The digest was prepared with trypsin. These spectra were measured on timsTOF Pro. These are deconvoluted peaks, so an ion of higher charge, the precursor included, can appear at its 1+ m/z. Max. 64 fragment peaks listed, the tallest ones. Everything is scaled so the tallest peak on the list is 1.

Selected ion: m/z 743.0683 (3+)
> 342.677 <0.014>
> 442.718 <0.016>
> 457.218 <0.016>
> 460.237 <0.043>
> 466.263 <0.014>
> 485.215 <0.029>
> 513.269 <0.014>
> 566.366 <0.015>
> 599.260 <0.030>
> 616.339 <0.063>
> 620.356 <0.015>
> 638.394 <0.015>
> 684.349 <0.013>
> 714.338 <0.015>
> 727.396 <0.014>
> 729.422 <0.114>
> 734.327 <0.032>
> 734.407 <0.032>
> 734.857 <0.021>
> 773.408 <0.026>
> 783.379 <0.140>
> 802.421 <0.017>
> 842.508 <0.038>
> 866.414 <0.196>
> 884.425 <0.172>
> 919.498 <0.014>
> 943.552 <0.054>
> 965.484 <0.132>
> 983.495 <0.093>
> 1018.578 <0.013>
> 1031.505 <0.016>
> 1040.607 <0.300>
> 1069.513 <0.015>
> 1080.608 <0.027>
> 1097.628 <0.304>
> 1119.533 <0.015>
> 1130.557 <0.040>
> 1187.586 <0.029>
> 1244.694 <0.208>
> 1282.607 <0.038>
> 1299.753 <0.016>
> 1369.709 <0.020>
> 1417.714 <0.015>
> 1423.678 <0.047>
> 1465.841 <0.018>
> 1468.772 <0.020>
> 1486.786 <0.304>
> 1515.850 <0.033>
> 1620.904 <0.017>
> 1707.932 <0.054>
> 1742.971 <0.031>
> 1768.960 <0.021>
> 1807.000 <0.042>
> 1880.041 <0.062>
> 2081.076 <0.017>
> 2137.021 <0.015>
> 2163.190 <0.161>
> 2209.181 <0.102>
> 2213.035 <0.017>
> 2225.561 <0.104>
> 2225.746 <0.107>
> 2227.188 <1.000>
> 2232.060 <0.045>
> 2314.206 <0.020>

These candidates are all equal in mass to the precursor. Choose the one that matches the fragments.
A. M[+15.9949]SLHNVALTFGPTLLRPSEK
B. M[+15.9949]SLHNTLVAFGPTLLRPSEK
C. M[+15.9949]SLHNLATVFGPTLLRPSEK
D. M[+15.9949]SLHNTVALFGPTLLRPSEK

Select C (M[+15.9949]SLHNLATVFGPTLLRPSEK). Looking at matched b and y ions, we get 16 for A, 16 for B, 20 for C and 16 for D.

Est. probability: 99%
Assignments: y4 at 460.237, y5 at 616.339, y6 at 729.422, y7 at 842.508, y8 at 943.552, y9 at 1040.607, y10 at 1097.628, y11 at 1244.694, y14 at 1515.850, y16 at 1742.971, y17 at 1880.041, b4 at 485.215, b5 at 599.260, b7 at 783.379, b8 at 884.425, b8^2 at 442.718, b9 at 983.495, b10 at 1130.557, b11 at 1187.586, b19 at 2081.076, y10-NH3 at 1080.608, b8-H2O at 866.414, b9-CH4SO at 919.498, b9-H2O at 965.484, a4 at 457.218, prec at 2227.188